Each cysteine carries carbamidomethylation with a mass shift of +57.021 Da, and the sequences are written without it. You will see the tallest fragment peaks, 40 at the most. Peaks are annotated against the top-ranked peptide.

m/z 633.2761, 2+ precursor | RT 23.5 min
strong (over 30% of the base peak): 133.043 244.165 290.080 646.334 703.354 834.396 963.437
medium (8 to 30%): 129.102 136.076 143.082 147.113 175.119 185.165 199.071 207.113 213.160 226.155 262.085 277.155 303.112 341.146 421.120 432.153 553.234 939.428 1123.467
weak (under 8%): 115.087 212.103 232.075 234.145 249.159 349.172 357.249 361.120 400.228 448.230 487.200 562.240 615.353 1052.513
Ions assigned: 175.119 is y1; 448.230 is y3; 646.334 is y5; 703.354 is y6; 834.396 is y7; 963.437 is y8; 1123.467 is y9; 562.240 is y9++; 143.082 is b2; 303.112 is b3; 432.153 is b4; 553.234 is y9-H2O++; 115.087 is a2; 232.075 is internal AC; 262.085 is internal TC; 290.080 is internal CE; 361.120 is internal ACE; 421.120 is internal CEM; 133.043 is immonium C(cam)
Leading candidate: AACEMGPTCLR (confidence 0.99)
Theoretical neutral mass: 1264.5362 Da | Precursor error: +1.1 ppm | Matched intensity: 61% | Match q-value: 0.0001 | Protein: Amino acid transporter transmembrane domain-containing protein (PSYICH_LOCUS2572, A0A9P0G3U7) | Organism: Psylliodes chrysocephalus

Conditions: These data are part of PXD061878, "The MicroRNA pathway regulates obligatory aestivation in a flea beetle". Origin (species): Psylliodes chrysocephalus. Experimental condition: material: whole body, adult females (pool of 4). The proteins were cleaved with trypsin. The instrument was Q Exactive, and the fragmentation method was HCD.